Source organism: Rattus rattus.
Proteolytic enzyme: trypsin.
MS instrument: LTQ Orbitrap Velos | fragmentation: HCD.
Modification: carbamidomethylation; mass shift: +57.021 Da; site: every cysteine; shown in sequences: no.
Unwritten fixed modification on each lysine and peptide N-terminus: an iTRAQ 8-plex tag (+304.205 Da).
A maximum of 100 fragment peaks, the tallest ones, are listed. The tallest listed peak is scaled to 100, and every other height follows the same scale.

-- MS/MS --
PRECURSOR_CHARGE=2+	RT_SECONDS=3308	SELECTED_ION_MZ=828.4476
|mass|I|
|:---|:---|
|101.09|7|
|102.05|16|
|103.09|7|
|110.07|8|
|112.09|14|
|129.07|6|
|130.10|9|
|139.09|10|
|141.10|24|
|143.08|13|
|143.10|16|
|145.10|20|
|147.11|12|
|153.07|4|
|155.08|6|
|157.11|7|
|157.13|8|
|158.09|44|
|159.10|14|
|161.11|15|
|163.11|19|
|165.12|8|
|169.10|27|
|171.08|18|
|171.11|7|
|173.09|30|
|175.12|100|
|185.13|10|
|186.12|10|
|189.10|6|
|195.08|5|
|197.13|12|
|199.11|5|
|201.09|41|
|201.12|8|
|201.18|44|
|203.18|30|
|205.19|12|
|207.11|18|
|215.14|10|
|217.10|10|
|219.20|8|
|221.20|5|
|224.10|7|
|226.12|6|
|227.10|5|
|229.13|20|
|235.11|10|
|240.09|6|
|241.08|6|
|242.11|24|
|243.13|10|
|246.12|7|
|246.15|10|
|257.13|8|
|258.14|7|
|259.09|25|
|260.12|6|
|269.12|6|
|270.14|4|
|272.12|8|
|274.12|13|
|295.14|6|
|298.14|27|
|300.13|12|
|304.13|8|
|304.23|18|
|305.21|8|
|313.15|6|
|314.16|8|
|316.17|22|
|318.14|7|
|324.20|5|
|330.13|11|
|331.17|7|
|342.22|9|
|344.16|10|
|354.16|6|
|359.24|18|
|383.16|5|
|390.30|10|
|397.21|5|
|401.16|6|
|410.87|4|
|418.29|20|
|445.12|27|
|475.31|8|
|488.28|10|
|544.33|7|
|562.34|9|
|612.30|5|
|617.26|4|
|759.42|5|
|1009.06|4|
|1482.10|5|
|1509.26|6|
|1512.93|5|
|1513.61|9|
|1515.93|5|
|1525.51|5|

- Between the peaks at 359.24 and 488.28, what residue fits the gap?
  A residue mass of 129.04, that of glutamate (E), matches the observed gap of 129.04.

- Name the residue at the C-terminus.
  Arginine, symbol R.

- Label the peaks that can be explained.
  y1 +R at 175.12; y2 +A at 246.15; y3 +L at 359.24; y4 +E at 488.28; b1 +L at 418.29; b2 +G at 475.31; b3 +S at 562.34; y1-18 at 157.11; y1-17 at 158.09; y2-17 at 229.13; y3-17 at 342.22; b3-18 at 544.33; a1 at 390.30; int. STA-18 at 242.11; int. STA at 260.12; int. AAE at 272.12; int. AEE at 330.13; int. AAEE at 401.16; immonium E at 102.05; immonium R-17 at 112.09; intact tag at 305.21

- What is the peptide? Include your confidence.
  #1 LGSFSTAAEELAR (confidence 0.99)